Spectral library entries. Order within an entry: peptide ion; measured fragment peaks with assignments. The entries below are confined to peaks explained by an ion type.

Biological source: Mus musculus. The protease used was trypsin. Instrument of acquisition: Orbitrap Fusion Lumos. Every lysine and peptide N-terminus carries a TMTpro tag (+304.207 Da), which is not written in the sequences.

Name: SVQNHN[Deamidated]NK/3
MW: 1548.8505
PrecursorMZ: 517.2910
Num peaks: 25
110.071 100 imm H
225.098 13 internal HN[Deamidated]-28
252.109 7 internal NH
253.093 15 internal HN[Deamidated]
305.214 61 cleaved tag
364.253 10 a1
367.136 8 internal NHN[Deamidated]
392.246 35 b1
451.320 77 y1
457.736 8 y5-17^2
466.248 8 y5^2
491.315 48 b2
521.768 7 y6-17^2
548.334 7 y2-17
565.363 77 y2
591.375 7 a3
619.373 58 b3
662.380 6 y3-18
680.390 69 y3
705.424 16 a4
733.417 78 b4
817.448 35 y4
931.483 9 y5
968.475 14 b6-17
985.503 36 b6
Confidence: 99%

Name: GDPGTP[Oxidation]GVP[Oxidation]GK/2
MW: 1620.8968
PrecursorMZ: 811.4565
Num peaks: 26
171.076 2 internal P[Oxidation]G
256.128 3 internal PGT
270.144 2 internal P[Oxidation]GV
305.214 8 cleaved tag
334.240 2 a1
362.235 6 b1
426.197 1 internal PGTP[Oxidation]G
451.319 10 y1
477.262 83 b2
508.340 2 y2
525.266 2 internal PGTP[Oxidation]GV
621.388 100 y3
631.336 6 b4
704.389 6 a5
714.373 7 b5-18
720.457 4 y4
732.384 20 b5
777.479 2 y5
890.526 38 y6
902.453 11 b7
973.527 10 a8
983.508 1 b8-18
1001.521 21 b8
1048.599 1 y8
1127.636 3 y9-18
1145.647 23 y9
Confidence: 90%

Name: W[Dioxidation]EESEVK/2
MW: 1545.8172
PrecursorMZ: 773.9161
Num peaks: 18
305.214 61 cleaved tag
451.320 100 y1
495.288 8 a1
523.283 31 b1
550.389 44 y2
624.331 13 a2
652.325 22 b2
679.432 13 y3
753.373 7 a3
766.464 20 y4
781.369 27 b3
840.408 7 a4
868.403 15 b4
895.503 7 y5
969.451 13 a5
997.443 52 b5
1024.546 7 y6
1096.511 21 b6
Confidence: 90%